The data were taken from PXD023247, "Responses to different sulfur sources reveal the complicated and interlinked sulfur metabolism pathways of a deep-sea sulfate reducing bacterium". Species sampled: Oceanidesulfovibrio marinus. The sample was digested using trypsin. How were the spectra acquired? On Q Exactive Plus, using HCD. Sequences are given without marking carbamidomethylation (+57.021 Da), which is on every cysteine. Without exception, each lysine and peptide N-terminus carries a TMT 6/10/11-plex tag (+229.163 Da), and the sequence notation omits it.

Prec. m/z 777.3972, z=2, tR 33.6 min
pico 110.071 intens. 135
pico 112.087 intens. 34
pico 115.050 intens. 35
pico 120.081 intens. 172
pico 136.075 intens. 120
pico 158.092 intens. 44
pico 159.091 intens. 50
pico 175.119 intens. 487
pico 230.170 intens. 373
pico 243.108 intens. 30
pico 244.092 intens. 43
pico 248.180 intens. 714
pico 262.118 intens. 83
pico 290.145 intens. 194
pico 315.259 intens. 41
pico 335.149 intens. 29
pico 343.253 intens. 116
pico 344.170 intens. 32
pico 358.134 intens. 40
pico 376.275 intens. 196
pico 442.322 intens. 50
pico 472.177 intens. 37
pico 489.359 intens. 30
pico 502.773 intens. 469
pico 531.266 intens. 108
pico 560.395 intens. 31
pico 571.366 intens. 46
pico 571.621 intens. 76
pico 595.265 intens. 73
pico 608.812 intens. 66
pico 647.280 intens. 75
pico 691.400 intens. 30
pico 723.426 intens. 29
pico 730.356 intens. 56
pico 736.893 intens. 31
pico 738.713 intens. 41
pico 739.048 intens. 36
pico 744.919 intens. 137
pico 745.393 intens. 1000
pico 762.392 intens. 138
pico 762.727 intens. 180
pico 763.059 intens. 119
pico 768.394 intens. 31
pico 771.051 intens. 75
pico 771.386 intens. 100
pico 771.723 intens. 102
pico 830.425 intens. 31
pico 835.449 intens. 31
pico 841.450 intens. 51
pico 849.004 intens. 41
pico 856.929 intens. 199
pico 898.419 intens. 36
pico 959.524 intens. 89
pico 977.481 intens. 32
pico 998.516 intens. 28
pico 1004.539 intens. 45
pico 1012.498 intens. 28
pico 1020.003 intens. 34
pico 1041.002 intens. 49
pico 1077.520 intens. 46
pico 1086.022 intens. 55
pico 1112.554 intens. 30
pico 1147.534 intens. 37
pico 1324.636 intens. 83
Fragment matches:
* 175.119 = y1 +R
* 595.265 = y4 +SM[Oxidation]W
* 343.253 = b1 +L
* 442.322 = b2 +V
* 571.366 = b3 +E
* 959.524 = b7
* 158.092 = y1-NH3
* 344.170 = y2-NH3
* 531.266 = y4-CH4SO
* 1147.534 = y10-CH4SO
* 315.259 = a1
* 745.393 = precursor-CH4SO^2+
* 768.394 = precursor-H2O^2+
* 112.087 = immonium R-NH3
* 159.091 = immonium W
* 230.170 = tag ion
Candidate: LVETTADSM[Oxidation]WR
Confidence in the match: 0.90
Modifications: oxidation on M9; Molecular formula: C64[13C]4H109N16[15N]O22S; Calculated mass: 1552.7758 Da; Mass error: +2.6 ppm; Matched intensity: 37%; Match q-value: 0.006